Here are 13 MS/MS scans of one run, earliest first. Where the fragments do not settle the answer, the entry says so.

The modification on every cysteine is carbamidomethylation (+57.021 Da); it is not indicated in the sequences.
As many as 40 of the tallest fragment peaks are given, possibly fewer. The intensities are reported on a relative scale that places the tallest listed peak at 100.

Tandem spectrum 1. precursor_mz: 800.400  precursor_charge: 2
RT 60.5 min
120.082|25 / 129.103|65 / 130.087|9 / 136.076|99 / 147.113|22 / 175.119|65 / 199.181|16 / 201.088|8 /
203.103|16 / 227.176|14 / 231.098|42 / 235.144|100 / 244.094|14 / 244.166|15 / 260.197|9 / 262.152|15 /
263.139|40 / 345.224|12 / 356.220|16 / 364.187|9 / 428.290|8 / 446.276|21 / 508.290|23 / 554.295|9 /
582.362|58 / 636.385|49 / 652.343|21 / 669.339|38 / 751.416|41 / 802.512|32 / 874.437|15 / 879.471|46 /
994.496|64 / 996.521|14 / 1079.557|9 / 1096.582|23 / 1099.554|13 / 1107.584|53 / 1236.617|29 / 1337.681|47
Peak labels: 235.144 a2, 136.076 imm(Y), 175.119 y1, 994.496 y8, 1107.584 y9, 636.385 y5, 1337.681 y11, 879.471 y7, 231.098 TE internal, 751.416 y6, 263.139 b2, 669.339 y11++, 1236.617 y10, 508.290 y4, 203.103 TE-CO internal, 244.094 DQ internal, 345.224 y3, 364.187 b3, 554.295 y9++
Suggested sequence: YVTEIDQDKYAVR [probable]
Chemical formula: C71H110N18O24
From protein: Filamin-A (FLNA, P21333)

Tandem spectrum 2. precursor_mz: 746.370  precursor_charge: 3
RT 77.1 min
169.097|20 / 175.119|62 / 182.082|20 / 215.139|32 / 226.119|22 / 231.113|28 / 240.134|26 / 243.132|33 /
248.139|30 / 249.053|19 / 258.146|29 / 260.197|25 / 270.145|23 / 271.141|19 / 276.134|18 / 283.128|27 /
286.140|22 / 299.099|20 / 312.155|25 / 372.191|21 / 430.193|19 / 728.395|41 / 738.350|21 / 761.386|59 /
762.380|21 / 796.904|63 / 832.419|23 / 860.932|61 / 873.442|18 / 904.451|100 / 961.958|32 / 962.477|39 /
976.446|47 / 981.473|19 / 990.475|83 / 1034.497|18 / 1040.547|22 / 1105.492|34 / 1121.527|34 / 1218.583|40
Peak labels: 904.451 y20++, 990.475 y22++, 796.904 y17++, 175.119 y1, 860.932 y19++, 761.386 y16++, 1121.527 y11-NH3, 961.958 y21++, 258.146 b3, 240.134 b3-H2O, 832.419 y18++, 286.140 LGD internal, 981.473 y22-H2O++, 430.193 b5, 271.141 AAGA internal, 1034.497 y10-NH3
Suggested sequence: SGLGDSGAAGAAALSSASSETGTRR [probable]
Chemical formula: C87H149N31O38
From protein: Scaffold attachment factor B1 (SAFB, Q15424)

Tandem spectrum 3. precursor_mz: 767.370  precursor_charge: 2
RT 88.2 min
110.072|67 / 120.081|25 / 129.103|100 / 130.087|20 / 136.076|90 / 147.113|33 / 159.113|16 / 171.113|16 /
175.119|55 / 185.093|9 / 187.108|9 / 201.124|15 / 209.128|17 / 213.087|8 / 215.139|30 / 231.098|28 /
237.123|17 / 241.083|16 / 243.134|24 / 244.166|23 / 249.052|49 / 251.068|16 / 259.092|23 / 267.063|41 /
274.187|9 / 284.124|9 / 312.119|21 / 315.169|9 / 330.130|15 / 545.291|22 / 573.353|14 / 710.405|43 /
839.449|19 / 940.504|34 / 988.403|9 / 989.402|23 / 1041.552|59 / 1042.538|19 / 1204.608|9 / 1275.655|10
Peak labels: 136.076 imm(Y), 110.072 imm(H), 1041.552 y8, 175.119 y1, 710.405 y5, 940.504 y7, 231.098 a2, 259.092 b2, 312.119 b3-H2O, 839.449 y6, 241.083 b2-H2O, 330.130 b3, 573.353 y4, 1275.655 y10, 1204.608 y9, 274.187 y2
Suggested sequence: EEAYTTEHWLVR [secure]
Chemical formula: C69H100N18O22
From protein: Dolichyl-diphosphooligosaccharide--protein glycosyltransferase subunit STT3A (STT3A, P46977)

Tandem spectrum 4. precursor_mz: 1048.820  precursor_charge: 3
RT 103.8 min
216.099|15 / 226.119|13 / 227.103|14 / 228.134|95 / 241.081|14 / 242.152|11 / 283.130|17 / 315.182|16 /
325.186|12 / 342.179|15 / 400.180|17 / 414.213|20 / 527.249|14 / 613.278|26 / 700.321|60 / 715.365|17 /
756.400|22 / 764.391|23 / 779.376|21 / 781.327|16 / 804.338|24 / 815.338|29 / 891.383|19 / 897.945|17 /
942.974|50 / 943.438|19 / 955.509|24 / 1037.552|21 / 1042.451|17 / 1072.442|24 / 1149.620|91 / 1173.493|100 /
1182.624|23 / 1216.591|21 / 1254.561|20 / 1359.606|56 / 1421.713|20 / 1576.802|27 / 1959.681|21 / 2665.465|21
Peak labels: 1173.493 y10, 228.134 b2, 700.321 y6, 1359.606 y12, 815.338 y7, 613.278 y5, 1072.442 y9, 764.391 b14++, 1182.624 b10, 756.400 b6, 1037.552 b9-NH3, 1254.561 y11-H2O, 414.213 b3, 400.180 VDNA internal, 283.130 y2, 315.182 WK internal, 216.099 QS internal, 242.152 LQ internal
Suggested sequence: VQWKVDNALQSGNSQESVTEQDSKDSTY via the M+1 peak [favoured]

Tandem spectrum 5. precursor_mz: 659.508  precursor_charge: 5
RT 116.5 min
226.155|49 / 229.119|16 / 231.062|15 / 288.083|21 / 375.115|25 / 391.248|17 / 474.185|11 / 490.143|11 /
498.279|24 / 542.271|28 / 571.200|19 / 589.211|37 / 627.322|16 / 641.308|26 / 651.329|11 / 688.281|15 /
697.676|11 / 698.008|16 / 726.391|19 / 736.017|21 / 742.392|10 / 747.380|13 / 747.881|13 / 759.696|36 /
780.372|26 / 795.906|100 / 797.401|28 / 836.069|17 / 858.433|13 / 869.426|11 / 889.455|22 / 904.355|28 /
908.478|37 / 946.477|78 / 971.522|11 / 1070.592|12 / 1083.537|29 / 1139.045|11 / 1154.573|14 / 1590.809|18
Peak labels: 795.906 y14++, 946.477 y8, 226.155 PK internal, 908.478 y16++, 1083.537 y9, 542.271 y9++, 498.279 y4, 889.455 y7, 288.083 DDG internal, 726.391 y6, 1590.809 y14, 229.119 DI internal, 627.322 y5, 231.062 DD internal, 1154.573 y10, 747.881 y13++ iso1, 747.380 y13++
Suggested sequence: (+43.01)-DSGNDVTDIADDGCPKPPEIAHGYVEHSVR [probable]
Chemical formula: C137H209N41O52S
From protein: Haptoglobin (HP, P00738)

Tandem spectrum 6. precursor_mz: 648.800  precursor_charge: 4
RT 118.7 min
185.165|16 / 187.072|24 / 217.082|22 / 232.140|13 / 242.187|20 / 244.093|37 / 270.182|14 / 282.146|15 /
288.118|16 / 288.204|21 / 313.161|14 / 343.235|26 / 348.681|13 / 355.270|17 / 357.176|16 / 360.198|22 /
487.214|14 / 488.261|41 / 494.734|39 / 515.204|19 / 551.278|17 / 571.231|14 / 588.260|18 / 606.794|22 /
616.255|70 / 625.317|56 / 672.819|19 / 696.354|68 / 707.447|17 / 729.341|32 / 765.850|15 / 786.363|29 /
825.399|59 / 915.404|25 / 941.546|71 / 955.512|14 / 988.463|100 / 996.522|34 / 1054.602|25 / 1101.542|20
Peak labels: 988.463 y8, 616.255 b4, 696.354 y6, 825.399 y7, 625.317 y5, 488.261 y4, 494.734 y8++, 244.093 DQ internal, 729.341 b5, 786.363 b6, 915.404 b7, 187.072 GE internal, 606.794 y10-NH3++, 360.198 y3, 1101.542 y9, 672.819 y11++, 588.260 a4, 551.278 y9++, 357.176 DQI internal, 765.850 y13++, 313.161 y5++, 232.140 y2, 348.681 y6++
Suggested sequence: (+42.01)-CLHYLGEFGEDQIYEAHQQGR [secure]
Chemical formula: C113H162N32O37S
From protein: Marginal zone B- and B1-cell-specific protein (MZB1, Q8WU39)

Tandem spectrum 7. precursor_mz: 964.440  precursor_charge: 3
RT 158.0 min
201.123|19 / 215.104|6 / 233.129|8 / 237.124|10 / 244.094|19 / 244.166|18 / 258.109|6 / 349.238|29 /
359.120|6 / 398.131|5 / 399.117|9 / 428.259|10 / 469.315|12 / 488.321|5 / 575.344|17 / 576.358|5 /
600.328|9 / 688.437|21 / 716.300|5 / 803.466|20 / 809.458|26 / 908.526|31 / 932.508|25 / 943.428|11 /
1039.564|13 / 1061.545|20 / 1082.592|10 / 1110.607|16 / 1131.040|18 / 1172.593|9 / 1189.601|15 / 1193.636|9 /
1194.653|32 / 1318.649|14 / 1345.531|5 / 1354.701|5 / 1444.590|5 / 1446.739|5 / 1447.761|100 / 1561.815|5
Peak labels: 932.508 y8, 688.437 y6, 1061.545 y9, 803.466 y7, 1131.040 y19++, 575.344 y5, 1189.601 y10, 1318.649 y11, 1172.593 y10-NH3, 215.104 b2, 359.120 DQD internal, 1345.531 b12, 488.321 y4, 716.300 PSDRME internal, 1444.590 b13
Suggested sequence: VDQDGDPSDRMEVQEQEEDISSLIR via the M+1 peak [probable]
Chemical formula: C116H188N34O50S
From protein: DNA-dependent protein kinase catalytic subunit (PRKDC, P78527)

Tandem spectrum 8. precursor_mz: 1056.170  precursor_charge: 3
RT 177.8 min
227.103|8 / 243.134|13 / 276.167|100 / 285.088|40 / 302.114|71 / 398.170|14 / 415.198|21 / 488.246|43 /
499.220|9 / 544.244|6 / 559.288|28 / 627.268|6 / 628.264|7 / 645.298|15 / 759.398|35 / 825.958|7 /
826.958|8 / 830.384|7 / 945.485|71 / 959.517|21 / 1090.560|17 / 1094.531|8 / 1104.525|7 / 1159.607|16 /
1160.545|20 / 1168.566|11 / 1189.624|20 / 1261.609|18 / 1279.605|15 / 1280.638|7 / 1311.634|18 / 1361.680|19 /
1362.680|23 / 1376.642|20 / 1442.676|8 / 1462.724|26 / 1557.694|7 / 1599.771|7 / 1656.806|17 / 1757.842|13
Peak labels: 276.167 y2, 302.114 b2, 488.246 y4, 759.398 y7, 559.288 y5, 1462.724 y14, 1362.680 y13 iso1, 959.517 y9, 415.198 b3, 1160.545 b10, 1189.624 y11, 1361.680 y13, 1311.634 y25++, 1090.560 y10, 1656.806 y16, 645.298 b5, 1757.842 y17, 243.134 IE internal, 1168.566 y22++, 1104.525 y21++, 830.384 b7, 1599.771 y15, 544.244 b4, 627.268 b5-H2O
Suggested sequence: WDIETGQQTTTFTGHTGDVMSLSLAPDTR via the M+1 peak [probable]
Chemical formula: C135H209N37O49S
From protein: Guanine nucleotide-binding protein G(I)/G(S)/G(T) subunit beta-1 (GNB1, P62873)

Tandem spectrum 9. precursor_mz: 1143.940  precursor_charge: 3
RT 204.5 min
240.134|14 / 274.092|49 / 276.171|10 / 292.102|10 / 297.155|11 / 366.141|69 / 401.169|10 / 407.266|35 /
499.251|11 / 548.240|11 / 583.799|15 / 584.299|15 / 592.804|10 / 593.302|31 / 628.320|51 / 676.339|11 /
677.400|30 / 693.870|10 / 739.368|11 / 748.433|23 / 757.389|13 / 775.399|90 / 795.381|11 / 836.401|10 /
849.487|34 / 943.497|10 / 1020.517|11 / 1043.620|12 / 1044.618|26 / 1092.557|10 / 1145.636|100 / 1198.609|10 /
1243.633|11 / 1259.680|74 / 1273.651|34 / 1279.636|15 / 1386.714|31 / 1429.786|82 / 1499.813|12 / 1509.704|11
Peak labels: 1145.636 y11, 775.399 b7, 1429.786 y14, 1259.680 y12, 628.320 b13-H2O++, 407.266 y3, 1273.651 b13, 849.487 y8, 593.302 b12-NH3++, 1386.714 b14, 677.400 y6, 748.433 y7, 240.134 PAA internal, 757.389 b7-H2O, 1499.813 b15, 676.339 b6, 297.155 PAQ internal, 548.240 b5, 1020.517 b21-H2O++, 499.251 b10-NH3++, 592.804 b12-H2O++, 693.870 b14++, 401.169 b4, 276.171 FK internal, 943.497 b9
Suggested sequence: AAEEFKVPAATSAIITN(+0.98)DGIGINPAQTAGNVFLK [uncertain] or AAEEFKVPAATSAIITNDGIGINPAQTAGNVFLK via the M+1 peak [uncertain]
From protein: Ubiquitin-fold modifier 1 (UFM1, P61960)

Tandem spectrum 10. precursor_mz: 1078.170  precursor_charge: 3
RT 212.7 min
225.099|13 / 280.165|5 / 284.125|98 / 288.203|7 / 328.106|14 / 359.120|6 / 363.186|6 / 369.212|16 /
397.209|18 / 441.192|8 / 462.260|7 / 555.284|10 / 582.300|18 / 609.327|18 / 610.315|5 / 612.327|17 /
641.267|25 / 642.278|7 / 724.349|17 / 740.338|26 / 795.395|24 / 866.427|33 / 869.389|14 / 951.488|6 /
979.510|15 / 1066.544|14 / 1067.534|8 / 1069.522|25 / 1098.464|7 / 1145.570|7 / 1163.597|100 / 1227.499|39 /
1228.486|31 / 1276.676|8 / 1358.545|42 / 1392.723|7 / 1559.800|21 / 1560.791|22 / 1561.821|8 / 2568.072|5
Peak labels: 1163.597 y11, 284.125 PAD internal, 866.427 y8, 795.395 y7, 1560.791 y15 iso1, 1559.800 y15, 397.209 PADL internal, 582.300 y11++, 609.327 y5, 724.349 y6, 369.212 PSLA internal, 979.510 y9, 1066.544 y10, 1276.676 y12, 642.278 b5, 1145.570 y11-H2O, 462.260 y4, 363.186 y3, 359.120 END internal
Suggested sequence: EKSHCIAEVENDEMPADLPSLAADFVESK via the M+1 peak [probable]
Chemical formula: C137H215N35O51S2
From protein: Albumin (ALB, P02768)

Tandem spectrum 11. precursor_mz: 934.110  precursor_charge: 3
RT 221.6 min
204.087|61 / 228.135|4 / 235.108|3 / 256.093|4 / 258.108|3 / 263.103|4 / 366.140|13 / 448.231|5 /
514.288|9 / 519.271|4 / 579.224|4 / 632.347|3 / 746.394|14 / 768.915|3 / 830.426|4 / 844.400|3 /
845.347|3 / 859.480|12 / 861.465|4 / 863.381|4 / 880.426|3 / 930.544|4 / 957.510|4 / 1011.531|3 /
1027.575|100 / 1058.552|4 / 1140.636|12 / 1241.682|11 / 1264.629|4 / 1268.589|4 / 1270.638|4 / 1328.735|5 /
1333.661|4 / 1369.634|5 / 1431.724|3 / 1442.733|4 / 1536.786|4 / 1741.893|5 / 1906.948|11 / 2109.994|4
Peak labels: 1027.575 y9, 746.394 y6, 1140.636 y10, 859.480 y7, 1241.682 y11, 514.288 y9++, 448.231 y3, 1328.735 y12, 228.135 LN internal, 263.103 DF internal, 519.271 y4, 235.108 DF-CO internal, 632.347 y5
Suggested sequence: MSN(+0.98)SYPRDFVNCSTLPALNLASWR [uncertain] or MSNSYPRDFVN(+0.98)CSTLPALNLASWR [outside chance]
From protein: Myeloperoxidase (MPO, P05164)

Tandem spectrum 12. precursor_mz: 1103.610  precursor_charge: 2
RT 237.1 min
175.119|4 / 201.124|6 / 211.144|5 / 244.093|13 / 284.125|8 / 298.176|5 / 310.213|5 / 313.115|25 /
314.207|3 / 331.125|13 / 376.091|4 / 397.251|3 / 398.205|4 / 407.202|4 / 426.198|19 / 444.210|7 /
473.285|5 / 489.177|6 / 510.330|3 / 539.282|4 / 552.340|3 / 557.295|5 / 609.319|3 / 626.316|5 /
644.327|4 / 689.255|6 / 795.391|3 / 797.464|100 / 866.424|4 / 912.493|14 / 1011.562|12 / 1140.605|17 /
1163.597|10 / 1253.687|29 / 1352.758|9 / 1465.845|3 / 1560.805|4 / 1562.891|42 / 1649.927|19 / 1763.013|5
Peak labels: 797.464 y7, 1562.891 y14, 1253.687 y11, 313.115 b3-H2O, 1649.927 y15, 426.198 b4-H2O, 1140.605 y10, 912.493 y8, 331.125 b3, 244.093 b2, 1011.562 y9, 1352.758 y12, 444.210 b4, 201.124 SL internal, 298.176 LSP internal, 310.213 PLV internal, 473.285 y4, 211.144 PL internal, 1763.013 y16, 557.295 b5, 626.316 b6-H2O, 644.327 b6, 539.282 b5-H2O, 175.119 y1, 1465.845 y13, 314.207 SLL internal, 552.340 PLVLE internal
Suggested sequence: N(+0.98)QSLLSPLVLEVDPNIQAVR [favoured] or NQ(+0.98)SLLSPLVLEVDPNIQAVR [outside chance]
From protein: Keratin, type II cytoskeletal 8 (KRT8, P05787)

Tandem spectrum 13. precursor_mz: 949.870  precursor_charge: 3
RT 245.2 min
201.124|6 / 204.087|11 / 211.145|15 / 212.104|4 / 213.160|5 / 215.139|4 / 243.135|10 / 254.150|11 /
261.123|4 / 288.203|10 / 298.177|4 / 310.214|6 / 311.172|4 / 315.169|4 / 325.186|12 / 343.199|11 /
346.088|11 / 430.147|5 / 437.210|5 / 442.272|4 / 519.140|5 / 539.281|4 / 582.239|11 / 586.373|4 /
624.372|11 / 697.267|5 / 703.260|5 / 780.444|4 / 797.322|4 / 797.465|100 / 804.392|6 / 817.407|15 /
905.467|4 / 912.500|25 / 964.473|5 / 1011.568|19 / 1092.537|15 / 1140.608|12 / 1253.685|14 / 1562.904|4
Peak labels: 797.465 y7, 912.500 y8, 1011.568 y9, 211.145 PL internal, 1253.685 y11, 1140.608 y10, 325.186 b4-H2O, 624.372 b7-H2O, 254.150 b3-H2O, 343.199 b4, 243.135 LE internal, 310.214 PLV internal, 201.124 VT internal, 213.160 LV internal, 1562.904 y14, 442.272 b5, 212.104 PN internal, 298.177 LSP internal, 586.373 y5, 780.444 y7-NH3, 215.139 IT internal, 315.169 TVN internal
Suggested sequence: GITAVTVNQSLLSPLVLEVDPNIQAVR via the M+1 peak [outside chance] or GITAVTVN(+0.98)QSLLSPLVLEVDPNIQAVR [outside chance] or GITAVTVNQ(+0.98)SLLSPLVLEVDPNIQAVR [outside chance]
From protein: Keratin, type II cytoskeletal 8 (KRT8, P05787)

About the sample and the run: The material is from Homo sapiens. Experimental condition: material: colon mucosa biopsy (sigmoid); clinical group: ulcerative colitis (non-inflamed tissue); method: nanoLC C18, Q Exactive Plus, positive DDA, label-free. MS/MS fragmentation: HCD.